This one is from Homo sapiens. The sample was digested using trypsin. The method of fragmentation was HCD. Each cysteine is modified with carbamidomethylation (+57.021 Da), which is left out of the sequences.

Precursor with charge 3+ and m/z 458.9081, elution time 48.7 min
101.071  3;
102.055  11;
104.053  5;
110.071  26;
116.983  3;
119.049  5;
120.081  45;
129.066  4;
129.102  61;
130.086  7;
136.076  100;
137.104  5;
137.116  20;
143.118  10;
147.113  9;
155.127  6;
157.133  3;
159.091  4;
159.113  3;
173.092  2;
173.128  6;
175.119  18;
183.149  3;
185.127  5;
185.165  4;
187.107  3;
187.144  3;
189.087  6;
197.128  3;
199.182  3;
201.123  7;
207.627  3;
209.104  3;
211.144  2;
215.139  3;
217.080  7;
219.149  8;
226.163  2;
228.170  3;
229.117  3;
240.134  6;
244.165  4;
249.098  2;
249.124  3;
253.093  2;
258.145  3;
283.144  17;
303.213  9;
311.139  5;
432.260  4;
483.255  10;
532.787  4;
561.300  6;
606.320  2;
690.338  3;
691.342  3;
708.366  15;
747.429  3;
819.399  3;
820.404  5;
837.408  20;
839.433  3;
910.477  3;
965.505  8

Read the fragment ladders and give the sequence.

The precursor m/z of 458.9081 at charge 3+ translates to a neutral mass of 1373.702 Da.

From the C-terminus, the y series, with water plus one proton (19.018) as its origin:
y1 175.119: +156.101 = R
y2 303.213: +128.094 = K
y3 432.260: +129.047 = E
y4 561.300: +129.040 = E
y5 708.366: +147.066 = F
y6 837.408: +129.042 = E
y7 965.505: +128.097 = K
The last y ion falls 409.20 short of MH+, which corresponds to an open gap

From these steps alone: {409.20}KEFEEKR.

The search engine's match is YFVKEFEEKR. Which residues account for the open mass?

409.20 Da is YFV, whose residues add up to 409.200.
Calculated mass 1373.698 Da; observed 1373.702 Da.

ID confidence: secure, 99%
What each peak is:
mz,ion
102.055,imm(E)
120.081,imm(F)
136.076,imm(Y)
175.119,y1
207.627,y3-H2O++
228.170,VK internal
240.134,KE-H2O internal
258.145,KE internal
283.144,a2
303.213,y2
311.139,b2
432.260,y3
483.255,y7++
532.787,y8++
561.300,y4
606.320,y9++
691.342,y5-NH3
708.366,y5
819.399,y6-H2O
837.408,y6
965.505,y7